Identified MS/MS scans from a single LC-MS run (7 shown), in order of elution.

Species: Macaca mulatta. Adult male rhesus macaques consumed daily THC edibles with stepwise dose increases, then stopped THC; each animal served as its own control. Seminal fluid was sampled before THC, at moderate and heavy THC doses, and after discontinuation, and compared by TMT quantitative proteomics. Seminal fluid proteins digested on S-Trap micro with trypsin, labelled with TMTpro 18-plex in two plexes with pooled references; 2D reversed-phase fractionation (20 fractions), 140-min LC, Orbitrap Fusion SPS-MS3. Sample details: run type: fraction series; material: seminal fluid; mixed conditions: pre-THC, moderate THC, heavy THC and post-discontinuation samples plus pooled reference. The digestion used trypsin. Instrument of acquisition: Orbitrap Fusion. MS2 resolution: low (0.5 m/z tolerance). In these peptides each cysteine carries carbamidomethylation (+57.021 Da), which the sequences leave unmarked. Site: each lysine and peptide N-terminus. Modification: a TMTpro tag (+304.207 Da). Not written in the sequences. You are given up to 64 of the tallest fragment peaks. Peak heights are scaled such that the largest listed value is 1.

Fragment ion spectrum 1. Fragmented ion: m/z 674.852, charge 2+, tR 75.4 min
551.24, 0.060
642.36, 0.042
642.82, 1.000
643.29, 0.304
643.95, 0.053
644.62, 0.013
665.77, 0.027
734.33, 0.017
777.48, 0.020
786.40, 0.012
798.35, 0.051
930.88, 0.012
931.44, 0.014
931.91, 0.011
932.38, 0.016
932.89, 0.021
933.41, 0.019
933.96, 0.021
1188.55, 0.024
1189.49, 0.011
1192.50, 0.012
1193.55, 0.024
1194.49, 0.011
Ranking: {"MDILSYM[Oxidation]R": 0.90}
Monoisotopic mass: 1347.6851 Da
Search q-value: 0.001
From protein: Glutathione peroxidase (GPX3, A0A1D5QUU6)
Protein's organism: Macaca mulatta
Identified fragments:
551.24, 0.060 (b2)
642.36, 0.042 (?)
642.82, 1.000 (?)
643.29, 0.304 (?)
643.95, 0.053 (?)
644.62, 0.013 (?)
665.77, 0.027 (precursor-H2O 2+)
734.33, 0.017 (?)
777.48, 0.020 (b4)
786.40, 0.012 (?)
798.35, 0.051 (y6)
930.88, 0.012 (?)
931.44, 0.014 (?)
931.91, 0.011 (?)
932.38, 0.016 (?)
932.89, 0.021 (?)
933.41, 0.019 (?)
933.96, 0.021 (?)
1188.55, 0.024 (?)
1189.49, 0.011 (?)
1192.50, 0.012 (?)
1193.55, 0.024 (?)
1194.49, 0.011 (?)

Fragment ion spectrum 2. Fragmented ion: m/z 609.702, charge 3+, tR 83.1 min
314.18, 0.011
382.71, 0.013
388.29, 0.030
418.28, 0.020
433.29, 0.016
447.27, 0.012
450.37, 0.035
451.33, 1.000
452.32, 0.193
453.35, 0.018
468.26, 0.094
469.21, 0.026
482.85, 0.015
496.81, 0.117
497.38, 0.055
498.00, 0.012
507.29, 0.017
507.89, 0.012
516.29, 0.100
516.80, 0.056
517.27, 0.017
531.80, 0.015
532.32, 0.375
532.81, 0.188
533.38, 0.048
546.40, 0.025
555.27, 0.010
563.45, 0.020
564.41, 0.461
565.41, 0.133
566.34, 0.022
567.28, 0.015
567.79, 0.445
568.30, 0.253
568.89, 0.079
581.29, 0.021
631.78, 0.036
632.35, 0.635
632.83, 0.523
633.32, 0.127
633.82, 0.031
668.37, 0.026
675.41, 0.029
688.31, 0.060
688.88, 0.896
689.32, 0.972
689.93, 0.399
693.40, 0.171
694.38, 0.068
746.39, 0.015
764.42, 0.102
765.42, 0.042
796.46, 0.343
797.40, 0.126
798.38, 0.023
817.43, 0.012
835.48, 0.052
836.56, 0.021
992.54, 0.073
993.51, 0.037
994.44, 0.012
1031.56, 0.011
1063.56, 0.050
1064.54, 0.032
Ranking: {"YSLQPVAAELK": 0.99}
Monoisotopic mass: 1826.0799 Da
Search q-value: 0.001
Identified fragments:
314.18, 0.011 (?)
382.71, 0.013 (?)
388.29, 0.030 (?)
418.28, 0.020 (y5 2+)
433.29, 0.016 (?)
447.27, 0.012 (?)
450.37, 0.035 (?)
451.33, 1.000 (y1)
452.32, 0.193 (y1 iso1)
453.35, 0.018 (?)
468.26, 0.094 (b1)
469.21, 0.026 (b1 iso1)
482.85, 0.015 (?)
496.81, 0.117 (b6 2+)
497.38, 0.055 (?)
498.00, 0.012 (?)
507.29, 0.017 (?)
507.89, 0.012 (?)
516.29, 0.100 (y7 2+)
516.80, 0.056 (?)
517.27, 0.017 (?)
531.80, 0.015 (?)
532.32, 0.375 (b7 2+)
532.81, 0.188 (?)
533.38, 0.048 (?)
546.40, 0.025 (y2-H2O)
555.27, 0.010 (?)
563.45, 0.020 (?)
564.41, 0.461 (y2)
565.41, 0.133 (y2 iso1)
566.34, 0.022 (?)
567.28, 0.015 (?)
567.79, 0.445 (b8 2+)
568.30, 0.253 (?)
568.89, 0.079 (?)
581.29, 0.021 (?)
631.78, 0.036 (?)
632.35, 0.635 (b9 2+)
632.83, 0.523 (?)
633.32, 0.127 (?)
633.82, 0.031 (?)
668.37, 0.026 (b3)
675.41, 0.029 (y3-H2O)
688.31, 0.060 (?)
688.88, 0.896 (?)
689.32, 0.972 (b10 2+)
689.93, 0.399 (?)
693.40, 0.171 (y3)
694.38, 0.068 (y3 iso1)
746.39, 0.015 (?)
764.42, 0.102 (y4)
765.42, 0.042 (y4 iso1)
796.46, 0.343 (b4)
797.40, 0.126 (b4 iso1)
798.38, 0.023 (?)
817.43, 0.012 (?)
835.48, 0.052 (y5)
836.56, 0.021 (y5 iso1)
992.54, 0.073 (b6)
993.51, 0.037 (b6 iso1)
994.44, 0.012 (?)
1031.56, 0.011 (?)
1063.56, 0.050 (b7)
1064.54, 0.032 (b7 iso1)

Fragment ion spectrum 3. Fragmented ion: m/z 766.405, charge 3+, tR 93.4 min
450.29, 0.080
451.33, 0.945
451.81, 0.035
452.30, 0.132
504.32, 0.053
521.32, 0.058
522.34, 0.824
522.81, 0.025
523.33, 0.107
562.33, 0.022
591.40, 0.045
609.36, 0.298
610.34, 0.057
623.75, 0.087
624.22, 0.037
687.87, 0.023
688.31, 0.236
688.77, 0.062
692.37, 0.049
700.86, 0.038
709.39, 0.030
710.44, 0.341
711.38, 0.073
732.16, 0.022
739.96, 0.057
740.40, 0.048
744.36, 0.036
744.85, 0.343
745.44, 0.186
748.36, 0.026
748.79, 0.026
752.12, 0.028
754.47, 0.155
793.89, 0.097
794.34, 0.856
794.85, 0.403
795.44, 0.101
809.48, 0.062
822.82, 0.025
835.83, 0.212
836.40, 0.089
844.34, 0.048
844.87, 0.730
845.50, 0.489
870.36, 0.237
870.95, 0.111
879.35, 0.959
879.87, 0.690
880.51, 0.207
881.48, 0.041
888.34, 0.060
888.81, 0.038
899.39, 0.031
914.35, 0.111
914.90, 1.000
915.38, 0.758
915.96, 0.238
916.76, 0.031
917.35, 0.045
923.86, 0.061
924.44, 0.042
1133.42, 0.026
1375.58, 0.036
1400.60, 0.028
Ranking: {"MCASYSELELVTSAK": 0.99}
Monoisotopic mass: 2296.1940 Da
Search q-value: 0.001
From protein: Dipeptidase (EGK_12917, A0A8J8XBJ6)
Protein's organism: Macaca mulatta
Identified fragments:
450.29, 0.080 (?)
451.33, 0.945 (y1)
451.81, 0.035 (?)
452.30, 0.132 (?)
504.32, 0.053 (y2-H2O)
521.32, 0.058 (?)
522.34, 0.824 (y2)
522.81, 0.025 (?)
523.33, 0.107 (?)
562.33, 0.022 (?)
591.40, 0.045 (y3-H2O)
609.36, 0.298 (y3)
610.34, 0.057 (y3 iso1)
623.75, 0.087 (b8 2+)
624.22, 0.037 (?)
687.87, 0.023 (?)
688.31, 0.236 (b9 2+)
688.77, 0.062 (?)
692.37, 0.049 (y4-H2O)
700.86, 0.038 (?)
709.39, 0.030 (?)
710.44, 0.341 (y4)
711.38, 0.073 (y4 iso1)
732.16, 0.022 (?)
739.96, 0.057 (?)
740.40, 0.048 (?)
744.36, 0.036 (?)
744.85, 0.343 (b10 2+)
745.44, 0.186 (?)
748.36, 0.026 (?)
748.79, 0.026 (?)
752.12, 0.028 (?)
754.47, 0.155 (b4)
793.89, 0.097 (?)
794.34, 0.856 (b11 2+)
794.85, 0.403 (?)
795.44, 0.101 (?)
809.48, 0.062 (y5)
822.82, 0.025 (?)
835.83, 0.212 (b12-H2O 2+)
836.40, 0.089 (?)
844.34, 0.048 (?)
844.87, 0.730 (b12 2+)
845.50, 0.489 (?)
870.36, 0.237 (?)
870.95, 0.111 (?)
879.35, 0.959 (b13-H2O 2+)
879.87, 0.690 (?)
880.51, 0.207 (?)
881.48, 0.041 (?)
888.34, 0.060 (b13 2+)
888.81, 0.038 (?)
899.39, 0.031 (b5-H2O)
914.35, 0.111 (?)
914.90, 1.000 (b14-H2O 2+)
915.38, 0.758 (?)
915.96, 0.238 (?)
916.76, 0.031 (?)
917.35, 0.045 (b5)
923.86, 0.061 (b14 2+)
924.44, 0.042 (?)
1133.42, 0.026 (b7)
1375.58, 0.036 (b9)
1400.60, 0.028 (?)

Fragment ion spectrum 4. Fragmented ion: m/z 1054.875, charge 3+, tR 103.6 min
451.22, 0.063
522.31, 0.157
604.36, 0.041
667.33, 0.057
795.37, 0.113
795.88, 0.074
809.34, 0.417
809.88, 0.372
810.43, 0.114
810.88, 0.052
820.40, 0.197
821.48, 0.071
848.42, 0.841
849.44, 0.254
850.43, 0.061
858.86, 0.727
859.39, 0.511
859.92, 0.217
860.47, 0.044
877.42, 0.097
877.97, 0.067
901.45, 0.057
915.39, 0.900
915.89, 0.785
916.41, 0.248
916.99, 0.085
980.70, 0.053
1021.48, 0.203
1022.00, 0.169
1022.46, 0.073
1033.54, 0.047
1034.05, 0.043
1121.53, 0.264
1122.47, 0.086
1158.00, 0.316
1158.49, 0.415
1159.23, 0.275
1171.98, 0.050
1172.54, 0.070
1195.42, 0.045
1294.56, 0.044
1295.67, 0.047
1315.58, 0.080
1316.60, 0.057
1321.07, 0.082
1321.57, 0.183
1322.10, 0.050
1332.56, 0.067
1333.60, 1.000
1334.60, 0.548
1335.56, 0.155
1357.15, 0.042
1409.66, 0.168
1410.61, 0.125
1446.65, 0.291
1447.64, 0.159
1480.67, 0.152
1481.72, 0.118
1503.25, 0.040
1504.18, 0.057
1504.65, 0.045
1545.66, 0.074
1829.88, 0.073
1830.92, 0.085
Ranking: {"WLSEPMFVDAHVIPDGTDPNDAK": 0.99}
Monoisotopic mass: 3161.5989 Da
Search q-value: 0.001
From protein: Semaphorin-3C (SEMA3C, F7HNG1)
Protein's organism: Macaca mulatta
Identified fragments:
451.22, 0.063 (y1)
522.31, 0.157 (y2)
604.36, 0.041 (b2)
667.33, 0.057 (y10 2+)
795.37, 0.113 (?)
795.88, 0.074 (?)
809.34, 0.417 (b11 2+)
809.88, 0.372 (?)
810.43, 0.114 (?)
810.88, 0.052 (?)
820.40, 0.197 (b4)
821.48, 0.071 (b4 iso1)
848.42, 0.841 (y5)
849.44, 0.254 (y5 iso1)
850.43, 0.061 (?)
858.86, 0.727 (b12 2+)
859.39, 0.511 (?)
859.92, 0.217 (?)
860.47, 0.044 (?)
877.42, 0.097 (y14 2+)
877.97, 0.067 (?)
901.45, 0.057 (?)
915.39, 0.900 (b13 2+)
915.89, 0.785 (?)
916.41, 0.248 (?)
916.99, 0.085 (?)
980.70, 0.053 (?)
1021.48, 0.203 (b15 2+)
1022.00, 0.169 (?)
1022.46, 0.073 (?)
1033.54, 0.047 (?)
1034.05, 0.043 (?)
1121.53, 0.264 (y8)
1122.47, 0.086 (y8 iso1)
1158.00, 0.316 (?)
1158.49, 0.415 (b18 2+)
1159.23, 0.275 (?)
1171.98, 0.050 (?)
1172.54, 0.070 (y19 2+)
1195.42, 0.045 (?)
1294.56, 0.044 (b8)
1295.67, 0.047 (?)
1315.58, 0.080 (y10-H2O)
1316.60, 0.057 (?)
1321.07, 0.082 (?)
1321.57, 0.183 (b21 2+)
1322.10, 0.050 (?)
1332.56, 0.067 (?)
1333.60, 1.000 (y10)
1334.60, 0.548 (y10 iso1)
1335.56, 0.155 (?)
1357.15, 0.042 (b22 2+)
1409.66, 0.168 (b9)
1410.61, 0.125 (b9 iso1)
1446.65, 0.291 (y11)
1447.64, 0.159 (y11 iso1)
1480.67, 0.152 (b10)
1481.72, 0.118 (b10 iso1)
1503.25, 0.040 (?)
1504.18, 0.057 (?)
1504.65, 0.045 (?)
1545.66, 0.074 (y12)
1829.88, 0.073 (b13)
1830.92, 0.085 (b13 iso1)

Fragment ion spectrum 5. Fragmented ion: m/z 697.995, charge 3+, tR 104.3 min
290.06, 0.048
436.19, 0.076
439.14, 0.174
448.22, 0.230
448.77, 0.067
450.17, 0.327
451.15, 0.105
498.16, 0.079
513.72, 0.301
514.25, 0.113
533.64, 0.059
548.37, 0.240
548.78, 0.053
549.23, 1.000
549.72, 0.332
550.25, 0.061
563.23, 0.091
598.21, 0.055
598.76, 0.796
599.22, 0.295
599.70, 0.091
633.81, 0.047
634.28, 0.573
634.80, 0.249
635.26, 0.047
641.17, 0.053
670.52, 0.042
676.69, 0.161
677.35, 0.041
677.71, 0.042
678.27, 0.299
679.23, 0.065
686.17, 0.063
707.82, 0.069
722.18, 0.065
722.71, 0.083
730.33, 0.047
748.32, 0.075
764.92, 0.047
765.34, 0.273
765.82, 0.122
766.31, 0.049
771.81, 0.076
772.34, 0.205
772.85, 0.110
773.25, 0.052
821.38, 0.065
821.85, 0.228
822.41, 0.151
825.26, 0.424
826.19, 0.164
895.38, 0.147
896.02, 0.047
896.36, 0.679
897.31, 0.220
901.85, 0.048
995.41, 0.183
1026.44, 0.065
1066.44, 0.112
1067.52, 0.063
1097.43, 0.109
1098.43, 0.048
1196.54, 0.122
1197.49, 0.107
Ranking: {"MPNTFMAVAM[Oxidation]DLCDR": 0.99}
Monoisotopic mass: 2090.9582 Da
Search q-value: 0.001
Identified fragments:
290.06, 0.048 (y2)
436.19, 0.076 (b1)
439.14, 0.174 (?)
448.22, 0.230 (?)
448.77, 0.067 (y7 2+)
450.17, 0.327 (y3)
451.15, 0.105 (y3 iso1)
498.16, 0.079 (y8 2+)
513.72, 0.301 (b6 2+)
514.25, 0.113 (?)
533.64, 0.059 (y9 2+)
548.37, 0.240 (?)
548.78, 0.053 (?)
549.23, 1.000 (b7 2+)
549.72, 0.332 (?)
550.25, 0.061 (?)
563.23, 0.091 (y4)
598.21, 0.055 (?)
598.76, 0.796 (b8 2+)
599.22, 0.295 (y10 2+)
599.70, 0.091 (?)
633.81, 0.047 (?)
634.28, 0.573 (b9 2+)
634.80, 0.249 (?)
635.26, 0.047 (?)
641.17, 0.053 (?)
670.52, 0.042 (?)
676.69, 0.161 (?)
677.35, 0.041 (?)
677.71, 0.042 (?)
678.27, 0.299 (y5)
679.23, 0.065 (y5 iso1)
686.17, 0.063 (?)
707.82, 0.069 (b10 2+)
722.18, 0.065 (?)
722.71, 0.083 (?)
730.33, 0.047 (b4-H2O)
748.32, 0.075 (b4)
764.92, 0.047 (?)
765.34, 0.273 (b11 2+)
765.82, 0.122 (?)
766.31, 0.049 (?)
771.81, 0.076 (?)
772.34, 0.205 (?)
772.85, 0.110 (?)
773.25, 0.052 (?)
821.38, 0.065 (?)
821.85, 0.228 (b12 2+)
822.41, 0.151 (?)
825.26, 0.424 (y6)
826.19, 0.164 (y6 iso1)
895.38, 0.147 (b5)
896.02, 0.047 (?)
896.36, 0.679 (y7)
897.31, 0.220 (y7 iso1)
901.85, 0.048 (b13 2+)
995.41, 0.183 (y8)
1026.44, 0.065 (b6)
1066.44, 0.112 (y9)
1067.52, 0.063 (y9 iso1)
1097.43, 0.109 (b7)
1098.43, 0.048 (b7 iso1)
1196.54, 0.122 (b8)
1197.49, 0.107 (?)

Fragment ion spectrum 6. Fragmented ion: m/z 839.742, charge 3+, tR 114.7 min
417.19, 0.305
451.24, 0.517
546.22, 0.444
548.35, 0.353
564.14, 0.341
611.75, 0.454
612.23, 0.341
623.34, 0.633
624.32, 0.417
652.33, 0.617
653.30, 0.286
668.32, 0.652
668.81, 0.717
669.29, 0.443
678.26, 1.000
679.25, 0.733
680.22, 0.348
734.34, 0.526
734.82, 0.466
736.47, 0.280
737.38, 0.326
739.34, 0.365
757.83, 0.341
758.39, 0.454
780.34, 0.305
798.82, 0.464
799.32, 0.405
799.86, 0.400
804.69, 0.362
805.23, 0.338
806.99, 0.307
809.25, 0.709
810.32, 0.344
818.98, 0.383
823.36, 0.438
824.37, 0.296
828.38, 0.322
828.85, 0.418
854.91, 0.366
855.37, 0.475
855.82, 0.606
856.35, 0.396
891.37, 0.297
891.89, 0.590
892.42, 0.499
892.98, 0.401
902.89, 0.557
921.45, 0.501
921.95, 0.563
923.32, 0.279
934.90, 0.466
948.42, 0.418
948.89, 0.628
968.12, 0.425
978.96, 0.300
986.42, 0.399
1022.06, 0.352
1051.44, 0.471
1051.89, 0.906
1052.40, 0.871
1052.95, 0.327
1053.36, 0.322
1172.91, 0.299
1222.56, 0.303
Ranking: {"ATFDPDTGLLMEIMNM[Oxidation]NQR": 0.85, "anything else": 0.15}
Monoisotopic mass: 2516.2034 Da
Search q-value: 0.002
Identified fragments:
417.19, 0.305 (y3)
451.24, 0.517 (?)
546.22, 0.444 (?)
548.35, 0.353 (?)
564.14, 0.341 (y4)
611.75, 0.454 (b9 2+)
612.23, 0.341 (?)
623.34, 0.633 (?)
624.32, 0.417 (?)
652.33, 0.617 (?)
653.30, 0.286 (?)
668.32, 0.652 (b10 2+)
668.81, 0.717 (?)
669.29, 0.443 (?)
678.26, 1.000 (y5)
679.25, 0.733 (?)
680.22, 0.348 (?)
734.34, 0.526 (?)
734.82, 0.466 (?)
736.47, 0.280 (?)
737.38, 0.326 (?)
739.34, 0.365 (b4)
757.83, 0.341 (?)
758.39, 0.454 (?)
780.34, 0.305 (?)
798.82, 0.464 (?)
799.32, 0.405 (?)
799.86, 0.400 (?)
804.69, 0.362 (?)
805.23, 0.338 (?)
806.99, 0.307 (?)
809.25, 0.709 (y6)
810.32, 0.344 (y6 iso1)
818.98, 0.383 (?)
823.36, 0.438 (?)
824.37, 0.296 (?)
828.38, 0.322 (?)
828.85, 0.418 (?)
854.91, 0.366 (b13 2+)
855.37, 0.475 (?)
855.82, 0.606 (?)
856.35, 0.396 (?)
891.37, 0.297 (?)
891.89, 0.590 (?)
892.42, 0.499 (?)
892.98, 0.401 (?)
902.89, 0.557 (?)
921.45, 0.501 (?)
921.95, 0.563 (?)
923.32, 0.279 (a6)
934.90, 0.466 (?)
948.42, 0.418 (?)
948.89, 0.628 (?)
968.12, 0.425 (?)
978.96, 0.300 (?)
986.42, 0.399 (?)
1022.06, 0.352 (?)
1051.44, 0.471 (y8)
1051.89, 0.906 (?)
1052.40, 0.871 (b7)
1052.95, 0.327 (?)
1053.36, 0.322 (?)
1172.91, 0.299 (?)
1222.56, 0.303 (b9)

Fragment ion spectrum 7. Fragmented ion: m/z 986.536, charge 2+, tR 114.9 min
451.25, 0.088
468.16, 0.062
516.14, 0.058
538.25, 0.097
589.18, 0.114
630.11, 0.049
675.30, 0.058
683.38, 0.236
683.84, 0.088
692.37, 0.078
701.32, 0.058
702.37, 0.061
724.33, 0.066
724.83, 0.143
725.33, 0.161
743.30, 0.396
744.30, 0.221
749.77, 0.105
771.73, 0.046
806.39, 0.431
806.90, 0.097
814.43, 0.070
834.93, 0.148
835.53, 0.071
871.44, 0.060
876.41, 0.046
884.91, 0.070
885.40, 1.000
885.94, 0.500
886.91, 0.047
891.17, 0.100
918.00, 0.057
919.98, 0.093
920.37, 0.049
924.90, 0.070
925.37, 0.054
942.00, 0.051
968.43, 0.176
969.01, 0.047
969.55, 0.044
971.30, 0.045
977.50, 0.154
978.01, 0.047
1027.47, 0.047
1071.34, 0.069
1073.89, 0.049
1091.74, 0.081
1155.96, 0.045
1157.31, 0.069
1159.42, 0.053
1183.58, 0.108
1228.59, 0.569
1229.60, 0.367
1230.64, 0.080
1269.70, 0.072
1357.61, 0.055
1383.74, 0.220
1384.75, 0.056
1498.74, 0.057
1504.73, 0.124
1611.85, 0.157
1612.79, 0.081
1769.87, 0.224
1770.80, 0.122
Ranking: {"YPLYTQITVDIGTPS": 0.90}
Monoisotopic mass: 1971.0525 Da
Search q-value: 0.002
Identified fragments:
451.25, 0.088 (?)
468.16, 0.062 (b1)
516.14, 0.058 (?)
538.25, 0.097 (?)
589.18, 0.114 (y6)
630.11, 0.049 (?)
675.30, 0.058 (?)
683.38, 0.236 (?)
683.84, 0.088 (?)
692.37, 0.078 (?)
701.32, 0.058 (?)
702.37, 0.061 (?)
724.33, 0.066 (?)
724.83, 0.143 (?)
725.33, 0.161 (?)
743.30, 0.396 (?)
744.30, 0.221 (?)
749.77, 0.105 (?)
771.73, 0.046 (?)
806.39, 0.431 (?)
806.90, 0.097 (?)
814.43, 0.070 (?)
834.93, 0.148 (?)
835.53, 0.071 (?)
871.44, 0.060 (?)
876.41, 0.046 (?)
884.91, 0.070 (?)
885.40, 1.000 (?)
885.94, 0.500 (?)
886.91, 0.047 (?)
891.17, 0.100 (?)
918.00, 0.057 (?)
919.98, 0.093 (?)
920.37, 0.049 (?)
924.90, 0.070 (?)
925.37, 0.054 (?)
942.00, 0.051 (?)
968.43, 0.176 (?)
969.01, 0.047 (?)
969.55, 0.044 (?)
971.30, 0.045 (?)
977.50, 0.154 (precursor-H2O 2+)
978.01, 0.047 (?)
1027.47, 0.047 (?)
1071.34, 0.069 (?)
1073.89, 0.049 (?)
1091.74, 0.081 (?)
1155.96, 0.045 (?)
1157.31, 0.069 (?)
1159.42, 0.053 (?)
1183.58, 0.108 (b7)
1228.59, 0.569 (?)
1229.60, 0.367 (?)
1230.64, 0.080 (?)
1269.70, 0.072 (?)
1357.61, 0.055 (?)
1383.74, 0.220 (b9)
1384.75, 0.056 (b9 iso1)
1498.74, 0.057 (b10)
1504.73, 0.124 (y14)
1611.85, 0.157 (b11)
1612.79, 0.081 (b11 iso1)
1769.87, 0.224 (b13)
1770.80, 0.122 (b13 iso1)